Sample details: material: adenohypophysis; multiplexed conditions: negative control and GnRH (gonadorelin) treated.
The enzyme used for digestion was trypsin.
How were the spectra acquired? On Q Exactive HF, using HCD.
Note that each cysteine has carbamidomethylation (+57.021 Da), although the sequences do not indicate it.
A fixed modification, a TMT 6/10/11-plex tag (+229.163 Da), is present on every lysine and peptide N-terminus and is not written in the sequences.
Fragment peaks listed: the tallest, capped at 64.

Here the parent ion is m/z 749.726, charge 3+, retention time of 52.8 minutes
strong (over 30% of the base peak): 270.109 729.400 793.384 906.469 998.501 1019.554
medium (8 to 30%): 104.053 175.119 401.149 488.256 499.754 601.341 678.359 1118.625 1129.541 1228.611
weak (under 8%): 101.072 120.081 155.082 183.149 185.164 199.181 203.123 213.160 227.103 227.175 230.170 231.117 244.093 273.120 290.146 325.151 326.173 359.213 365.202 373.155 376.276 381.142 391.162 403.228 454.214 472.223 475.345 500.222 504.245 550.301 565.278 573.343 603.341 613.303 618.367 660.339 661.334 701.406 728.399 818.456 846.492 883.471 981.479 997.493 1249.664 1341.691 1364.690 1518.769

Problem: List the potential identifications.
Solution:
1. EEIQPGDMVIIDQFIDR	0.99

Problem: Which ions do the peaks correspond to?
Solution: 729.400 -> b4; 270.109 -> PGD internal; 1019.554 -> y8; 906.469 -> y7; 998.501 -> b7; 793.384 -> y6; 601.341 -> b3; 175.119 -> y1; 678.359 -> y5; 1129.541 -> b8; 104.053 -> Imm-M; 488.256 -> b2; 401.149 -> PGDM internal; 1118.625 -> y9; 1228.611 -> b9; 101.072 -> Imm-Q; 550.301 -> y4; 701.406 -> a4; 290.146 -> y2; 199.181 -> II-CO internal; 500.222 -> PGDMV internal; 661.334 -> y5-NH3; 403.228 -> y3; 1518.769 -> y13; 1249.664 -> y10; 573.343 -> a3; 185.164 -> VI-CO internal; 155.082 -> PG internal; 230.170 -> whole tag; 203.123 -> MV-CO internal; 120.081 -> Imm-F; 613.303 -> PGDMVI internal; 359.213 -> b1; 391.162 -> DQF internal; 227.175 -> II internal; 244.093 -> DQ internal; 1364.690 -> y11; 231.117 -> MV internal; 213.160 -> VI internal; 504.245 -> IDQF internal; 883.471 -> b6; 981.479 -> b7-NH3; 1341.691 -> b10; 273.120 -> y2-NH3

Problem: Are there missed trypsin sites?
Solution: Missed sites: 0.

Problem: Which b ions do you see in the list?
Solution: b1, b2, b3, b4, b6, b7, b8, b9 and b10.

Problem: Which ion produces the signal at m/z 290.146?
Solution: You are looking at y2 at m/z 290.146, which corresponds to the last 2 residues (DR), charge 1+.

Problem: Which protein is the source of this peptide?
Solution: S-methyl-5'-thioadenosine phosphorylase (Mtap, A0A0G2K583), residues 100 to 116.